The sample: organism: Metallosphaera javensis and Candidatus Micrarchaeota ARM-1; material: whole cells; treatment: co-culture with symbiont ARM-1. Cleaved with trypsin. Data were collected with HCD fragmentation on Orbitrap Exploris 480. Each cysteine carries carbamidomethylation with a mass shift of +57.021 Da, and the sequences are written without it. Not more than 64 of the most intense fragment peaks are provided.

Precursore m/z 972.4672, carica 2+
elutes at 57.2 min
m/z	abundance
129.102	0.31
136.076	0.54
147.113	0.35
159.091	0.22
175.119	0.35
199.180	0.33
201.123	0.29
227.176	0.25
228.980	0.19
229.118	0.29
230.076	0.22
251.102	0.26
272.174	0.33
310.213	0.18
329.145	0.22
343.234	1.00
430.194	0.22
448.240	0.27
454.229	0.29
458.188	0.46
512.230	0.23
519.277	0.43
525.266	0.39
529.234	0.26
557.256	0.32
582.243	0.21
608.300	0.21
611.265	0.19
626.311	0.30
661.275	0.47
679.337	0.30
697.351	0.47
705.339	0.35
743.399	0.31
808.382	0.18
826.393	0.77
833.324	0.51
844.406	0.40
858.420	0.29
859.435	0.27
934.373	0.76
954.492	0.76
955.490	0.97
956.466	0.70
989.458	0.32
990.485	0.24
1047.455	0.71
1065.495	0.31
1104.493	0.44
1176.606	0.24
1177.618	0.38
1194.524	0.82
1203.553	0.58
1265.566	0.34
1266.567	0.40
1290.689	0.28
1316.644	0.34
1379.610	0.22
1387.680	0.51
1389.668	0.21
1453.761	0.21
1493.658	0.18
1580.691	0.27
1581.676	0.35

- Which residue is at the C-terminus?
  Lysine [K].

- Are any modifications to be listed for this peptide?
  Affirmative: deamidation on N11.

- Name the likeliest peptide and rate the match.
  VEDNVAIVDMN(+0.98)GDEVPVK
Assignment confidence: 98%

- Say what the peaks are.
  147.113 is y1, 343.234 is y3, 743.399 is y7, 858.420 is y8, 989.458 is y9, 1104.493 is y10, 1203.553 is y11, 1316.644 is y12, 1387.680 is y13, 229.118 is b2, 458.188 is b4, 557.256 is b5, 129.102 is y1-H2O, 611.265 is b6-NH3, 201.123 is a2, 430.194 is a4, 329.145 is internal DNV